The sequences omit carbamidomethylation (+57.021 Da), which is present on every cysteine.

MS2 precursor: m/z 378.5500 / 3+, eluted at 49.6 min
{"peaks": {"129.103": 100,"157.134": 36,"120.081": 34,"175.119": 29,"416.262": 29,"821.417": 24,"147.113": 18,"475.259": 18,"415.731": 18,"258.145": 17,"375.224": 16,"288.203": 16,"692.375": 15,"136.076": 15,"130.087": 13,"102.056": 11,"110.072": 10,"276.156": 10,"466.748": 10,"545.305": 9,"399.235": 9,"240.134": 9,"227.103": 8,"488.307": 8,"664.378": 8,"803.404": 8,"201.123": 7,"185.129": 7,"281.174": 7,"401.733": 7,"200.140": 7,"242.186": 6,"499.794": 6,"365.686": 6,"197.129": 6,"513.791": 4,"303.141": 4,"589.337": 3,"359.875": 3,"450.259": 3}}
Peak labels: [(175.119, "y1"), (288.203, "y2"), (416.262, "y3"), (545.305, "y4"), (692.375, "y5"), (821.417, "y6"), (475.259, "y7^2"), (185.129, "b2"), (589.337, "b5"), (399.235, "y3-NH3"), (803.404, "y6-H2O"), (466.748, "y7-NH3^2"), (157.134, "a2"), (240.134, "int KE-H2O"), (242.186, "int LK"), (258.145, "int KE"), (102.056, "Imm-E"), (120.081, "Imm-F")]
Top candidate: ALKEFEQLR
Match confidence: 99%
Protein match: U3 small nucleolar RNA-associated protein 14 homolog A (UTP14A, Q9BVJ6); Measured neutral mass: 1132.628 Da

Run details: The biological material was derived from Homo sapiens. Experimental condition: strain: K562; material: cytoplasmic fraction; extract: total protein; method: nanoLC-MS/MS Q Exactive Plus, data-dependent. The proteins were cleaved with trypsin. Precursors were fragmented using HCD.